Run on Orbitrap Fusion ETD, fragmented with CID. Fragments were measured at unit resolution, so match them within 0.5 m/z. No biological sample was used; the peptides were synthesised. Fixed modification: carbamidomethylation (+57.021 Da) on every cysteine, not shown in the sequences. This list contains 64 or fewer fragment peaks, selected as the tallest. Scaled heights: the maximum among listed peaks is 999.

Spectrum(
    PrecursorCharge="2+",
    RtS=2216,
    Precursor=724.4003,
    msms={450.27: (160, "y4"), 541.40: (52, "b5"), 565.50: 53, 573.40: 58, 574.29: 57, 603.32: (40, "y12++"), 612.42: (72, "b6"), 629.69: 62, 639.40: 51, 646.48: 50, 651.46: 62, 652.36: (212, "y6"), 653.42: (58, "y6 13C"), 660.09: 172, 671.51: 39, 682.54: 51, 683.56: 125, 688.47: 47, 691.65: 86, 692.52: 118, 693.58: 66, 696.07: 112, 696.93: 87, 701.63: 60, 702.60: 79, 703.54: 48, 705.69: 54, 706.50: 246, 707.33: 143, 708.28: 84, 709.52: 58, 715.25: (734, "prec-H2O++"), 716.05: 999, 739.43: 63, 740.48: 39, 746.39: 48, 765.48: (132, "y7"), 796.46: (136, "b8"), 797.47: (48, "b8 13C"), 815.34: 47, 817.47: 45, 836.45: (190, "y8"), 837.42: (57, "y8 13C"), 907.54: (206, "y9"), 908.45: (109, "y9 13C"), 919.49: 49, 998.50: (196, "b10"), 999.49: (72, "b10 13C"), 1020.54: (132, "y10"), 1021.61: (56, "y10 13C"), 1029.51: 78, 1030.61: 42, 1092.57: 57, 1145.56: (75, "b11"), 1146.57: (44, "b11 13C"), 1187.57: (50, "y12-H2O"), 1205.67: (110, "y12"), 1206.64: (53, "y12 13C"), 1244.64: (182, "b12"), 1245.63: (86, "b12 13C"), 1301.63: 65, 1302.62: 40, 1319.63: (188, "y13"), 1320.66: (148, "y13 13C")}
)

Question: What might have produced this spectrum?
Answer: KNGQLAAISDFVGK
Assignment confidence: confident
Runners-up: none found

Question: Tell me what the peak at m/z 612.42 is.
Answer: The peak at m/z 612.42 is b6: the first 6 residues (KNGQLA), charge 1+.